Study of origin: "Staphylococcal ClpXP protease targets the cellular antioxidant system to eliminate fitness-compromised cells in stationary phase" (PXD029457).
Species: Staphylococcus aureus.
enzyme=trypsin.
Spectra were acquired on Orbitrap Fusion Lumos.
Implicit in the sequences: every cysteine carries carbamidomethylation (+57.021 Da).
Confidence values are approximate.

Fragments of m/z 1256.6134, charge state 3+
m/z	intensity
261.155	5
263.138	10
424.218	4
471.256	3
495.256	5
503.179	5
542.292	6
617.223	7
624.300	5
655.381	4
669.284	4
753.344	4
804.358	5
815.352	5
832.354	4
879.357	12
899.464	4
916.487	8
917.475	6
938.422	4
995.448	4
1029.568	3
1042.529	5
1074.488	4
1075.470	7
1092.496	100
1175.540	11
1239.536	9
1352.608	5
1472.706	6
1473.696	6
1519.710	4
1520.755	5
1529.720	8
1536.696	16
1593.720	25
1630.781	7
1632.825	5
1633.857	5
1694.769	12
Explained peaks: 261.16: y2 | 424.22: y3 | 495.26: y4 | 624.30: y5 | 753.34: y6 | 938.42: y8 | 995.45: y9 | 1092.50: y10 | 1239.54: y11 | 1352.61: y12 | 1536.70: y14 | 1593.72: y15 | 1694.77: y16 | 471.26: b5 | 542.29: b6 | 655.38: b7 | 916.49: b9 | 1029.57: b10 | 1074.49: y10-H2O | 1075.47: y10-NH3 | 1175.54: y11-CH4SO | 1472.71: y14-CH4SO | 1529.72: y15-CH4SO | 1630.78: y16-CH4SO | 899.46: b9-NH3
Best candidate: ALAQSAINFIGM[Oxidation]GVSGGEIGALTGPSLM[Oxidation]PGGQEEAYNK
Posterior probability: 90%
Elemental formula: C162H259N43O56S2
Precursor error: +0.0 ppm
Bonds covered: 18 of 37
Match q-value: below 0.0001
Organism: Staphylococcus aureus
Observed mass: 3766.818 Da